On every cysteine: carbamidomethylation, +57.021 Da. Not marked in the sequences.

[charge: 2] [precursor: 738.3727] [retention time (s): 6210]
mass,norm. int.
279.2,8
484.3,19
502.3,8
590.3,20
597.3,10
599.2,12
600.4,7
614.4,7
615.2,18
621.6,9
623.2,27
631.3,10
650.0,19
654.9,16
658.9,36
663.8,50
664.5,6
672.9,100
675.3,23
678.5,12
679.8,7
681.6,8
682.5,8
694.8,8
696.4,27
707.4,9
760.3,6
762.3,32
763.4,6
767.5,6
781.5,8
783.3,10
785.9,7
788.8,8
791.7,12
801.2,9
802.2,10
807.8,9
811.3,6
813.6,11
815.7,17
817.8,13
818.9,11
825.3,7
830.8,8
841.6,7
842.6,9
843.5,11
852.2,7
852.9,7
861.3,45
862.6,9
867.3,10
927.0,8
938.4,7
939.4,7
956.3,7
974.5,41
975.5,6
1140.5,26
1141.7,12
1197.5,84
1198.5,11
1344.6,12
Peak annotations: [(279.2, "y2"), (675.3, "y6"), (762.3, "y7"), (861.3, "y8"), (974.5, "y9"), (631.3, "y12^2"), (502.3, "b5"), (615.2, "b6"), (938.4, "b9"), (1140.5, "b11"), (1197.5, "b12"), (599.2, "b12^2"), (1344.6, "b13"), (672.9, "b13^2"), (484.3, "b5-H2O"), (597.3, "b6-H2O"), (696.4, "b7-H2O"), (663.8, "b13-H2O^2"), (763.4, "y7 M+1"), (975.5, "y9 M+1"), (1141.7, "b11 M+1"), (1198.5, "b12 M+1")]
What it could be: {"DVSSIIVSHDSGFL": "very high"}
Modifications: none; Explained intensity: 56%; Species: Schizosaccharomyces pombe; Order taken from the database: D1-V2, S3-I5, D10-S11

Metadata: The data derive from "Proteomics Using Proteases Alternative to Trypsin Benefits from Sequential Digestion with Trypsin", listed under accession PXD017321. The sample is from Schizosaccharomyces pombe OY26. The sample: strain: oy26; material: whole cell lysate; extract: in-gel digest with AspN. Digestion: Asp-N. The instrument in this experiment was LTQ Orbitrap Elite; ions were fragmented by CID. MS2 resolution: low (0.5 m/z tolerance).